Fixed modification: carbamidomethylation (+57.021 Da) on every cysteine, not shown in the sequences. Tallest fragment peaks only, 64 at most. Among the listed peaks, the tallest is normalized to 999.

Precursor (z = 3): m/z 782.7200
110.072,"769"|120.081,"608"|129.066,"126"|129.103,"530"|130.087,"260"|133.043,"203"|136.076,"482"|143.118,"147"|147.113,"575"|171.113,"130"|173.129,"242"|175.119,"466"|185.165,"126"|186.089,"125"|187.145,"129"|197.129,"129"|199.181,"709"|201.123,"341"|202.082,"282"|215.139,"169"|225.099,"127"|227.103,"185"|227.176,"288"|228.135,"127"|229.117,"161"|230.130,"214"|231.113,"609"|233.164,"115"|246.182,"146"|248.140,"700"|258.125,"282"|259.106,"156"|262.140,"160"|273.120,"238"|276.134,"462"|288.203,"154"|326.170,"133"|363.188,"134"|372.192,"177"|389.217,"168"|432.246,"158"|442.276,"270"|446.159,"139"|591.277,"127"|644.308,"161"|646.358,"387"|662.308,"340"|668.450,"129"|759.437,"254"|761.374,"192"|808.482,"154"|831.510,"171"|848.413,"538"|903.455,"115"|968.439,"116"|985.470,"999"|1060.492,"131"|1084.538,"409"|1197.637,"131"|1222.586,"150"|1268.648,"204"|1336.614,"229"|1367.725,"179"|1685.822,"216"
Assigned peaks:
147.113  y1
262.140  y2
363.188  y3
591.277  y5
662.308  y6
761.374  y7
848.413  y8
985.470  y9
1084.538  y10
1197.637  y11
1268.648  y12
1367.725  y13
1685.822  y16
276.134  b2
389.217  b3
129.103  y1-H2O
130.087  y1-NH3
968.439  y9-NH3
258.125  b2-H2O
259.106  b2-NH3
372.192  b3-NH3
644.308  b6-NH3
1060.492  b10-H2O
248.140  a2
143.118  int(VA-CO)
171.113  int(VA)
173.129  int(IS-CO)
186.089  int(NA)
201.123  int(IS)
202.082  int(SN)
225.099  int(HS)
273.120  int(SNA)
110.072  imm. H
120.081  imm. F
133.043  imm. C(cam)
Candidate peptides:
1. QFISNACGTVALVHSVANNTDK [confident]
Chemical formula: C99H160N30O34S | Precursor error: -2.2 ppm | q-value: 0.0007 | Order not fixed by the main ion series: Q1-F2, S4-A6, C7-T9

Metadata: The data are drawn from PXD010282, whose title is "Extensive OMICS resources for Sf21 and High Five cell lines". The study's record names Spodoptera frugiperda and Trichoplusia ni. Proteins were digested with trypsin. Where isotope peaks gave a fragment's charge, it was converted to its singly charged m/z.